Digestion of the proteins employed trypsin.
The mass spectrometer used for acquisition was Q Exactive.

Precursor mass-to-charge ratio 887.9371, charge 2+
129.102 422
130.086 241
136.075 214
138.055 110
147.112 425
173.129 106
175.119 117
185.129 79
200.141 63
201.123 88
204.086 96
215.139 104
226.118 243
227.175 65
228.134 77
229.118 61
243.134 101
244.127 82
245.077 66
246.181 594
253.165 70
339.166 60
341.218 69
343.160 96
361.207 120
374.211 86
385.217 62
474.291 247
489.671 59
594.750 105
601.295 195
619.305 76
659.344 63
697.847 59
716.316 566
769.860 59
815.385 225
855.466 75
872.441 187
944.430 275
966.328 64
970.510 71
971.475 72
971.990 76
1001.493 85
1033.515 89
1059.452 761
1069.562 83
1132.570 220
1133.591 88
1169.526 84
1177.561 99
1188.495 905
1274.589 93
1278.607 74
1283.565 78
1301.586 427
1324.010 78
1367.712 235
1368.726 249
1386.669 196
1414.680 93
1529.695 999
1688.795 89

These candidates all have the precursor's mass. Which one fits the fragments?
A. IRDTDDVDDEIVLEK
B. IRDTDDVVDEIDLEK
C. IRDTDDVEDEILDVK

Selected: C, IRDTDDVEDEILDVK. The number of matched b and y ions is 5 for A, 5 for B and 15 for C.

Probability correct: 99%
Annotation: 1529.70 b13 | 1188.50 b10 | 1059.45 b9 | 246.18 y2 | 716.32 b6 | 1301.59 b11 | 147.11 y1 | 129.10 y1-H2O | 944.43 b8 | 474.29 y4 | 130.09 y1-NH3 | 815.39 b7 | 1386.67 a12 | 601.30 b5 | 361.21 y3 | 594.75 b10^2+ | 215.14 internal EI-CO | 243.13 internal EI | 1414.68 b12 | 201.12 internal VE-CO | 1283.57 b11-H2O | 253.17 b2-NH3 | 245.08 internal ED | 227.18 internal IL | 385.22 b3 | 229.12 internal VE